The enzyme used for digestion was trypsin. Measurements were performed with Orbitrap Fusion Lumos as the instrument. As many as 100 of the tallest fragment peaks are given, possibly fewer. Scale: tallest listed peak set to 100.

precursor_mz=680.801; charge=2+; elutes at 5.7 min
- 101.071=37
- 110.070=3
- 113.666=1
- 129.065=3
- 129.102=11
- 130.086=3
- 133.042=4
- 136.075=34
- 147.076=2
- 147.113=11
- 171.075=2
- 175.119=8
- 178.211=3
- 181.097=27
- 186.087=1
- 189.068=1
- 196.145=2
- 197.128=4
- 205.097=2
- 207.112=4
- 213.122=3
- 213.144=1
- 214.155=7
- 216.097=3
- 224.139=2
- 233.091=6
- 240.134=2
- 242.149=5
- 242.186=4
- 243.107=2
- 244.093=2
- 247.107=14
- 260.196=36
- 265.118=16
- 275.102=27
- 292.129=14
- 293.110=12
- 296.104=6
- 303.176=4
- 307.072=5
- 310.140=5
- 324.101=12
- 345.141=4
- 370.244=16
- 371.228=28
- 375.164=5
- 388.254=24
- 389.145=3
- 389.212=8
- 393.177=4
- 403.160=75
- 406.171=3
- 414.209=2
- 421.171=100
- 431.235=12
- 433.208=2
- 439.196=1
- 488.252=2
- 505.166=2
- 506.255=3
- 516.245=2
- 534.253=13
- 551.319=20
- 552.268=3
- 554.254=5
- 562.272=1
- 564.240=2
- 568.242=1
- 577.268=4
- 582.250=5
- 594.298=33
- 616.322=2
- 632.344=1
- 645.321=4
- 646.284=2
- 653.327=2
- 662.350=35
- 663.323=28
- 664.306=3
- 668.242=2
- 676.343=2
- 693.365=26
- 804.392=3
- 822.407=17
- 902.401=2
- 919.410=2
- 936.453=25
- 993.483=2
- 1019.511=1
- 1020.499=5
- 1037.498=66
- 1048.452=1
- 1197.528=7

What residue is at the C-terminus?
Arginine (R)

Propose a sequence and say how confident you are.
YC[Carbamidomethyl]TNEVYQQR (confidence 99%)

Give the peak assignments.
| m/z | ion |
|---|---|
| 175.119 | y1 |
| 303.176 | y2 |
| 431.235 | y3 |
| 594.298 | y4 |
| 693.365 | y5 |
| 822.407 | y6 |
| 936.453 | y7 |
| 1037.498 | y8 |
| 1197.528 | y9 |
| 324.101 | b2 |
| 414.209 | y3-NH3 |
| 577.268 | y4-NH3 |
| 676.343 | y5-NH3 |
| 804.392 | y6-H2O |
| 296.104 | a2 |
| 345.141 | internal-TNE |
| 505.166 | internal-C[Carbamidomethyl]TNE |
| 101.071 | Q immonium |
| 133.042 | C(cam) immonium |
| 136.075 | Y immonium |

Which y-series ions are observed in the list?
y1, y2, y3, y4, y5, y6, y7, y8 and y9.

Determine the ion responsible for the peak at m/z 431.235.
Peak at m/z 431.235, assigned y3: the last 3 residues (QQR), charge 1+.

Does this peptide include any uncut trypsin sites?
Count: 0.